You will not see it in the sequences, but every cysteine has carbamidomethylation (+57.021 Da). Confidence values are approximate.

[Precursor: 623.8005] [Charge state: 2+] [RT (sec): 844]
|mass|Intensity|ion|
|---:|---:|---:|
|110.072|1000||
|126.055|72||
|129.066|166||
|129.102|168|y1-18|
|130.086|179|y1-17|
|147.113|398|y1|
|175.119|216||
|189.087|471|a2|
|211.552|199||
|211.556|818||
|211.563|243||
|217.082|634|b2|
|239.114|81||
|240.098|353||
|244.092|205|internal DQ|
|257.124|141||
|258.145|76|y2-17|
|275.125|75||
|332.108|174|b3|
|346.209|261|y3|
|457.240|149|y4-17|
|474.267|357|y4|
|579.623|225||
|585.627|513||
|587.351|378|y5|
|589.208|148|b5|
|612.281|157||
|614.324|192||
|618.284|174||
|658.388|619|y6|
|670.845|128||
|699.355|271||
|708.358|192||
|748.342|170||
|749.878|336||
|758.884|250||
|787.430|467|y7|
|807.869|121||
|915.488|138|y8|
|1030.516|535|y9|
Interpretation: SEDQEAIQAQK (99%)
Modifications: none
Formula: C50H83N15O22
Theoretical neutral mass: 1245.5837 Da
Precursor mass error: +2.2 ppm
Intensity explained: 47%
Organism: Homo sapiens
Order not shown by the fragments: S1-E2, A9-Q10

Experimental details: The origin of the sample is Homo sapiens. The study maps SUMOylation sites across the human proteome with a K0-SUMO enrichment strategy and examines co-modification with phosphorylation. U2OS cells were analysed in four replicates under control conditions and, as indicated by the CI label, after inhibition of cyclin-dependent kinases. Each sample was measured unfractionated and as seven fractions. Recorded for this sample: strain: U2OS; material: cells; extract: SUMO-modified peptides enriched; method: Q Exactive HF, unfractionated; fraction: unfractionated. Fragmented using HCD.